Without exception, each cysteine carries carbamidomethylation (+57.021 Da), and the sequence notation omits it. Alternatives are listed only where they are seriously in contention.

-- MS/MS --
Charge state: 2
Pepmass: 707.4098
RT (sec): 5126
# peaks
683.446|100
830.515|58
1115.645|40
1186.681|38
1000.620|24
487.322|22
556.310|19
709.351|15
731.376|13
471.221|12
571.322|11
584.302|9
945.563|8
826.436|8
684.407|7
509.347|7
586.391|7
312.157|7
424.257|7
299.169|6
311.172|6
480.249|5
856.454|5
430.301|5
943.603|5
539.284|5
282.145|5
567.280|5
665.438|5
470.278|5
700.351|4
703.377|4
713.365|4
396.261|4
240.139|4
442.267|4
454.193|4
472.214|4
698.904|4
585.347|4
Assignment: NLADGLFPVGGILK (confidence 99%)
Mods: none; Formula: C66H108N16O18; Mass error: +1.6 ppm; Explained intensity: 78%; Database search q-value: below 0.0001; Measured neutral mass: 1412.805 Da; Order not shown by the fragments: N1-L2, G11-K14
Fragment annotation: {"282.145": "b3-NH3", "299.169": "b3", "311.172": "internal-PVGG", "424.257": "internal-PVGGI", "430.301": "y4", "454.193": "b5-NH3", "471.221": "b5", "487.322": "y5", "556.310": "a6", "567.280": "b6-NH3", "584.302": "b6", "586.391": "y6", "683.446": "y7", "698.904": "precursor-NH3 2+", "703.377": "a7", "713.365": "b7-H2O", "731.376": "b7", "830.515": "y8", "943.603": "y9", "1000.620": "y10", "1115.645": "y11", "1186.681": "y12"}

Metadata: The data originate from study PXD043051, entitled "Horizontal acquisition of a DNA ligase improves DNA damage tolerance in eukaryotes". Sample from Adineta vaga. Experimental condition: material: whole animal soluble protein extract. The sample was digested using trypsin. Instrument = timsTOF Pro.